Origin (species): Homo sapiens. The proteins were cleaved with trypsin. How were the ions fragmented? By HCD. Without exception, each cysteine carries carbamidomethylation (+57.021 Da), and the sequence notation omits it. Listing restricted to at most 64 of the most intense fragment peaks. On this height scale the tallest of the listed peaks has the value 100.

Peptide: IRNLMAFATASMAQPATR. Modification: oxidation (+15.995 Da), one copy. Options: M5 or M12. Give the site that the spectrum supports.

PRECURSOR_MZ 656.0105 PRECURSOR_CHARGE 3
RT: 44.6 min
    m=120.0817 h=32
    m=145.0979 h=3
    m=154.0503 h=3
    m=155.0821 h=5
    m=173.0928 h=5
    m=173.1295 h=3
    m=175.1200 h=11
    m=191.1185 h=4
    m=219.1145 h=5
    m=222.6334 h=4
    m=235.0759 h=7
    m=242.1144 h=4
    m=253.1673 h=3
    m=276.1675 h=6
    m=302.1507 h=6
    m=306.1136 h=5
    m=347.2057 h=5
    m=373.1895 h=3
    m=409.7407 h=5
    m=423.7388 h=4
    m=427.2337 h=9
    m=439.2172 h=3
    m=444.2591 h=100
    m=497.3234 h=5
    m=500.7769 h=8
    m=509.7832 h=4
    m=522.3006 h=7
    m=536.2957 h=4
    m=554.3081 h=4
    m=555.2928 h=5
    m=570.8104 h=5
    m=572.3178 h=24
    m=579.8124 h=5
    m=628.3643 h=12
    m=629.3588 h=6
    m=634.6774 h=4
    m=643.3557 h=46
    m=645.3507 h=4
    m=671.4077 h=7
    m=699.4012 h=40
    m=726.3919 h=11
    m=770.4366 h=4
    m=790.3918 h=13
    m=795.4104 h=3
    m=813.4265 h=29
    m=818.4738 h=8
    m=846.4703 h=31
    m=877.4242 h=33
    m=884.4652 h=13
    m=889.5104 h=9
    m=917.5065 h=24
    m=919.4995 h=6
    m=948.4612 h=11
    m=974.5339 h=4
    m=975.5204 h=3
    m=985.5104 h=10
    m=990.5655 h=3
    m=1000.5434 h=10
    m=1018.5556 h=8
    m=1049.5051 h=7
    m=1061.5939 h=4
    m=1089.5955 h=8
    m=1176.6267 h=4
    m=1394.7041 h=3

The site is M12: IRNLMAFATASM[Oxidation]AQPATR. A modification at M12 accounts for b6 at 699.4012, b7 at 846.4703 and y8 at 877.4242, whereas one at M5 does not.

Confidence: very strong, 99%
Assigned peaks: {"120.0817": "imm F", "145.0979": "int. AT-28", "155.0821": "int. AT-18", "173.0928": "int. AT", "175.1200": "y1", "191.1185": "int. AF-28", "219.1145": "int. AF", "222.6334": "y4^2+", "235.0759": "int. SM[Oxidation]", "253.1673": "b2-17", "276.1675": "y2", "306.1136": "int. ASM[Oxidation]", "347.2057": "y3", "423.7388": "b7^2+", "427.2337": "y4-17", "439.2172": "y8^2+", "444.2591": "y4", "497.3234": "b4", "500.7769": "b9-18^2+", "509.7832": "b9^2+", "536.2957": "b10-18^2+", "554.3081": "y5-18", "555.2928": "y5-17", "572.3178": "y5", "579.8124": "b11-18^2+", "628.3643": "b5", "634.6774": "parent-64^3+", "643.3557": "y6", "671.4077": "a6", "699.4012": "b6", "726.3919": "y7-64", "790.3918": "y7", "813.4265": "y8-64", "818.4738": "a7", "846.4703": "b7", "877.4242": "y8", "884.4652": "y9-64", "889.5104": "a8", "917.5065": "b8", "948.4612": "y9", "985.5104": "y10-64", "990.5655": "a9", "1000.5434": "b9-18", "1018.5556": "b9", "1049.5051": "y10", "1061.5939": "a10", "1089.5955": "b10", "1176.6267": "b11", "1394.7041": "b13"}